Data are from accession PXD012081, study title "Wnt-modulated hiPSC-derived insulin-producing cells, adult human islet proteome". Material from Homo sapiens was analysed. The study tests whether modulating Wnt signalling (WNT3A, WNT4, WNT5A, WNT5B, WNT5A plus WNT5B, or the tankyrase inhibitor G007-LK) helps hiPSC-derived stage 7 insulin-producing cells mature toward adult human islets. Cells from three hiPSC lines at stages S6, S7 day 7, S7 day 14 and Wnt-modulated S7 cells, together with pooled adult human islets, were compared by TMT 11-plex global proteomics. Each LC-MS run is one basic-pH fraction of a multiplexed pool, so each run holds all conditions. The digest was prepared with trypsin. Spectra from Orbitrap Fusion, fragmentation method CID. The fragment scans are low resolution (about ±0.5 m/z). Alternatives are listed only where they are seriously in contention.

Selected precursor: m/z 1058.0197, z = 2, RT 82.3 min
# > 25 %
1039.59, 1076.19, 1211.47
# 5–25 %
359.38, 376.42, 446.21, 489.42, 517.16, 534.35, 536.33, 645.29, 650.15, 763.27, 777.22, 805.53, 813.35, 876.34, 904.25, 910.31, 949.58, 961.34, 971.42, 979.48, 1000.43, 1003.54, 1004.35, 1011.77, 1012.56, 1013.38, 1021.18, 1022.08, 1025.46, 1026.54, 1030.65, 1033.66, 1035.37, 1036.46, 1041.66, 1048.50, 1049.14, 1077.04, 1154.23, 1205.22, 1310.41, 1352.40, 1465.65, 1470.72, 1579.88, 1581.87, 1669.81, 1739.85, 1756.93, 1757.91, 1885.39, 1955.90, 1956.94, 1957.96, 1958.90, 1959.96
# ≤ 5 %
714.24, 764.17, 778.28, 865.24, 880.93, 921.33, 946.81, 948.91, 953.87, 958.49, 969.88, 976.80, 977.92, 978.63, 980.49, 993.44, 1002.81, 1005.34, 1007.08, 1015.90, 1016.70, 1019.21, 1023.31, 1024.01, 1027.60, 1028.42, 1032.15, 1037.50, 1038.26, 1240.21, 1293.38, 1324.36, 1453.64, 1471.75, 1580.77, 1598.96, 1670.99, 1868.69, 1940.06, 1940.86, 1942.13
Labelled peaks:
446.21  b2
517.16  b3
536.33  y2
645.29  b4
650.15  y3
763.27  y4
764.17  y4 isotope
777.22  a5
805.53  b5
876.34  a6
904.25  b6
910.31  y5
961.34  b7
1039.59  y6
1049.14  precursor-18(2+)
1076.19  b8
1077.04  b8 isotope
1205.22  b9
1211.47  y8
1310.41  y9
1352.40  b10
1453.64  y10-17
1465.65  b11
1470.72  y10
1471.75  y10 isotope
1669.81  y12
1670.99  y12 isotope
1739.85  b13 or y13-17
1756.93  y13
1757.91  y13 isotope
Likeliest peptide: [TMT6plex]-ESAQC[Carbamidomethyl]VGDEFLNC[Carbamidomethyl]K[TMT6plex]
Match confidence: 99%
Formula: C83[13C]8H145N21[15N]2O30S2
Intensity explained: 54%
Backbone bonds with an ion: 12 of 13
Measured neutral mass: 2114.025 Da